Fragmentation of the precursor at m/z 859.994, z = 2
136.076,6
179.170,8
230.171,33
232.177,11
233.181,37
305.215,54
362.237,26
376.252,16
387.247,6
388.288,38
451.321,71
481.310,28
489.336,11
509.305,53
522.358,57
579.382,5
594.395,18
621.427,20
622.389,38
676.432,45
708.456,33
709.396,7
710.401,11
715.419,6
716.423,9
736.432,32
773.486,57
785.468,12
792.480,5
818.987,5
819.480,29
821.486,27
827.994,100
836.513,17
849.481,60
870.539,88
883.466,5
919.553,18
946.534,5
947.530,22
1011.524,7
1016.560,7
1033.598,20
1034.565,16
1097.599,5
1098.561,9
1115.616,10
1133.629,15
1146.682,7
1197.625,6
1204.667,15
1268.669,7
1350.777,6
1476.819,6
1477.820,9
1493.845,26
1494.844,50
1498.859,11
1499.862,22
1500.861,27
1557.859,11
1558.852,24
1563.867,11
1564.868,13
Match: [+304.2071]-GFINM[+15.9949]QSVAK[+304.2071]
How sure: confident
Mods: a TMTpro tag on the N-terminus, oxidation on M5 and a TMTpro tag on K10
Formula: C64[13C]14H129N15[15N]4O21S
Intensity explained: 48%
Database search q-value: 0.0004
Species: Homo sapiens
Ion assignments:
136.076,6 = ?
179.170,8 = ?
230.171,33 = ?
232.177,11 = ?
233.181,37 = ?
305.215,54 = whole tag
362.237,26 = b1+
376.252,16 = ?
387.247,6 = ?
388.288,38 = ?
451.321,71 = y1+
481.310,28 = a2+
489.336,11 = ?
509.305,53 = b2+
522.358,57 = y2+
579.382,5 = ?
594.395,18 = a3+
621.427,20 = y3+
622.389,38 = b3+
676.432,45 = ?
708.456,33 = y4+
709.396,7 = ?
710.401,11 = ?
715.419,6 = ?
716.423,9 = ?
736.432,32 = b4+
773.486,57 = ?
785.468,12 = ?
792.480,5 = ?
818.987,5 = ?
819.480,29 = ?
821.486,27 = ?
827.994,100 = prec-CH4SO++
836.513,17 = y5+
849.481,60 = ?
870.539,88 = ?
883.466,5 = b5+
919.553,18 = y6-CH4SO+
946.534,5 = ?
947.530,22 = b6-CH4SO+
1011.524,7 = b6+
1016.560,7 = ?
1033.598,20 = y7-CH4SO+
1034.565,16 = b7-CH4SO+
1097.599,5 = y7+
1098.561,9 = b7+
1115.616,10 = ?
1133.629,15 = b8-CH4SO+
1146.682,7 = y8-CH4SO+
1197.625,6 = b8+
1204.667,15 = b9-CH4SO+
1268.669,7 = b9+
1350.777,6 = ?
1476.819,6 = ?
1477.820,9 = ?
1493.845,26 = ?
1494.844,50 = ?
1498.859,11 = ?
1499.862,22 = ?
1500.861,27 = ?
1557.859,11 = ?
1558.852,24 = ?
1563.867,11 = ?
1564.868,13 = ?

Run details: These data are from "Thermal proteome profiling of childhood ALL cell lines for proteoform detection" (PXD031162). The sample under study is from Homo sapiens. Conditions of this sample: material: cells; health: childhood B cell precursor acute lymphoblastic leukemia; extract: soluble protein after heat treatment; fraction: 56. Digestion: trypsin. The mass spectrometer used was Q Exactive HF, with HCD as the fragmentation method.